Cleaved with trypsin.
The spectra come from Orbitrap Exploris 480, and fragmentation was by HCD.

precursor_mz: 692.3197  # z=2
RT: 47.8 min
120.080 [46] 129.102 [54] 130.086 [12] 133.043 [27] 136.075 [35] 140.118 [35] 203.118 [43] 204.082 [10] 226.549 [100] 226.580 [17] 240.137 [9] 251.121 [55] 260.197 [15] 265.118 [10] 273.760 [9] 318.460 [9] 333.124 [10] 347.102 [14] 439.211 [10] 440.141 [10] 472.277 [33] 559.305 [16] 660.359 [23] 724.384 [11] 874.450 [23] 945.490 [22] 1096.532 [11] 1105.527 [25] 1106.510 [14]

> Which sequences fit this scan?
{"FMC[Carbamidomethyl]ADVTSPDLK": "almost certain"}

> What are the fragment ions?
m/z 120.08: F immonium
m/z 129.10: y1-H2O
m/z 130.09: y1-NH3
m/z 133.04: C(cam) immonium
m/z 251.12: a2
m/z 260.20: y2
m/z 347.10: int. C[Carbamidomethyl]AD
m/z 472.28: y4
m/z 559.31: y5
m/z 660.36: y6
m/z 874.45: y8
m/z 945.49: y9
m/z 1105.53: y10

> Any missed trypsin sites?
None present.

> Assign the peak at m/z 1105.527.
Ion: y10. m/z: 1105.527. Corresponds to the last 10 residues (CADVTSPDLK), charge 1+.

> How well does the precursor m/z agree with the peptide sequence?
Theory gives m/z 692.3178; the error is then +2.8 ppm.

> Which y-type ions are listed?
y2, y4, y5, y6, y8, y9 and y10.